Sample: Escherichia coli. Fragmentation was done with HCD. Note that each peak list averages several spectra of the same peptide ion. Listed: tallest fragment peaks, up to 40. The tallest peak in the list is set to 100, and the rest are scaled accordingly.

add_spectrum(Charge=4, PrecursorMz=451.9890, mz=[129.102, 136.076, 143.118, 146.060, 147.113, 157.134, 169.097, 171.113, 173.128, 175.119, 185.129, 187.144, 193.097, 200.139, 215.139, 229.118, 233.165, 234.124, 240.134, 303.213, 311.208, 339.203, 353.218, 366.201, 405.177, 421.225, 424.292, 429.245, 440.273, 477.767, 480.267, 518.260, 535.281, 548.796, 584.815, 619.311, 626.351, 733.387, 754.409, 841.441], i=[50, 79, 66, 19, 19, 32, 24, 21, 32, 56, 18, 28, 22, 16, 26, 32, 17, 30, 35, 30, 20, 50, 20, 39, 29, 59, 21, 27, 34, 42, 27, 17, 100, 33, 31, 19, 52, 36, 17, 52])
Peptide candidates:
1) ITGYTTVDISQWHRK	99%
Modifications: none | Molecular formula: C81H125N23O24 | Calculated monoisotopic mass: 1803.9268 Da | Explained intensity: 50% | Order not fixed by the main ion series: I1-T2, G3-T6
Annotation:
147.11	y1
303.21	y2
440.27	y3
626.35	y4
754.41	y5
841.44	y6
421.23	y6²⁺
477.77	y7²⁺
535.28	y8²⁺
584.82	y9²⁺
215.14	b2
129.10	y1-H2O
518.26	b5-H2O
619.31	b6-H2O
187.14	a2
229.12	DI internal
136.08	immonium Y